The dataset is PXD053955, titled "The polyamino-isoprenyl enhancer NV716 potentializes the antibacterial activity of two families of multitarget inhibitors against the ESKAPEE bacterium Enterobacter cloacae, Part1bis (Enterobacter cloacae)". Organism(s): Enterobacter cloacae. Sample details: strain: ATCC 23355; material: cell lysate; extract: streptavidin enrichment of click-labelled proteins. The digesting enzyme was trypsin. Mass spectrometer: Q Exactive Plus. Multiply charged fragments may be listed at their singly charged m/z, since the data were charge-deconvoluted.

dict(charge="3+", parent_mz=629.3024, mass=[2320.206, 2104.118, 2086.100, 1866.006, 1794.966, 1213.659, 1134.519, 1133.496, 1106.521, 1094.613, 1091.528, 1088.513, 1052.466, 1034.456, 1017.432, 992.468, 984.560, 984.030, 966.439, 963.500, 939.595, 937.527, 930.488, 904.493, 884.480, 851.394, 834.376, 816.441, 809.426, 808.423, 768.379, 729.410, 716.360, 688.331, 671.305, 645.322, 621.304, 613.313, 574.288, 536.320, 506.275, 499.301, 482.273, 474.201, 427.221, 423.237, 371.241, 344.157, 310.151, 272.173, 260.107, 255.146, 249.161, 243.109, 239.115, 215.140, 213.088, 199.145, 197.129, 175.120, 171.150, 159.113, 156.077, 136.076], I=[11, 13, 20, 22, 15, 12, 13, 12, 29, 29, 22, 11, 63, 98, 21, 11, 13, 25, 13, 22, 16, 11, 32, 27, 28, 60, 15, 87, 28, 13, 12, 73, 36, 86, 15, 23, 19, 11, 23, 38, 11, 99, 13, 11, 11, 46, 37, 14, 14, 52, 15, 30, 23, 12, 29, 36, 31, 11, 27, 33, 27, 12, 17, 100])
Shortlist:
* THAPVDFDTSVASTITSH	probable
PTMs: none; Formula: C81H124N22O30; Theoretical neutral mass: 1884.8854 Da; Precursor mass error: -0.0 ppm; Matched intensity: 11%; Order taken from the database: T1-H2, P4-V5, D8-V11, S13-I15
Ion assignments: 716.360 (y7); 239.115 (b2); 645.322 (y6); 621.304 (b6); 156.077 (y1); 310.151 (b3); 344.157 (y3); 966.439 (b9-H2O); 768.379 (b7); 243.109 (y2); 506.275 (b5)